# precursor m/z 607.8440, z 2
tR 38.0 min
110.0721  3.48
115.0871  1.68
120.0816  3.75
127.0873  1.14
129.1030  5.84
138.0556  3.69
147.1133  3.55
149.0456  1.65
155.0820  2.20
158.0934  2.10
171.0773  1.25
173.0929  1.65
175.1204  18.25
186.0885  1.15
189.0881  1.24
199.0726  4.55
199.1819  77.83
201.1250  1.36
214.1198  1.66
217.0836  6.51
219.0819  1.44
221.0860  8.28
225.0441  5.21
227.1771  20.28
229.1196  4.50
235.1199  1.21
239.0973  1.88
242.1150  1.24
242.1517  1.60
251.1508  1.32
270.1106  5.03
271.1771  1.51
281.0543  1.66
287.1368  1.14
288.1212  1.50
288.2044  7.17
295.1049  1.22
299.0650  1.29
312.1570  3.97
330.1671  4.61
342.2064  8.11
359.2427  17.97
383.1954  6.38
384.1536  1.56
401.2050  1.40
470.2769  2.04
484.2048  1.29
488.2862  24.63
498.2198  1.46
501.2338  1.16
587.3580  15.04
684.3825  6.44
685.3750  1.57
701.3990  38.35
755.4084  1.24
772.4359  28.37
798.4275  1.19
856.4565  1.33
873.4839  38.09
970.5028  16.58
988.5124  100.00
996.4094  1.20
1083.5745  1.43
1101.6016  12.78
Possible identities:
* ILDTANVEALR (secure)
Modifications: none
Share of listed intensity explained: 86%
Backbone bonds with an ion: 10 of 10
From protein: Vasorin (VASN, Q6EMK4)
Position in protein: 188-198
Taxon: Homo sapiens
Fragment assignments:
y9+: 988.51
a2+: 199.18
y6+: 701.40
y8+: 873.48
y7+: 772.44
y4+: 488.29
b2+: 227.18
y1+: 175.12
y3+: 359.24
y9-H2O+: 970.50
y5+: 587.36
y10+: 1101.60
b3+: 342.21
y2+: 288.20
int DT: 217.08
int DTA-H2O: 270.11
int LDT: 330.17
int DT-H2O: 199.07
int LD: 229.12
int LDT-H2O: 312.16
int TA-H2O: 155.08
y1-NH3+: 158.09
y4-H2O+: 470.28
int NV: 214.12
int TA: 173.09
y2-NH3+: 271.18
int DTA: 288.12
int LDTA: 401.21
int LD-CO: 201.13
int DT-CO: 189.09
y7-NH3+: 755.41
int AN: 186.09
int TAN: 287.14

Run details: The sample was taken from Homo sapiens. How were the ions fragmented? By HCD.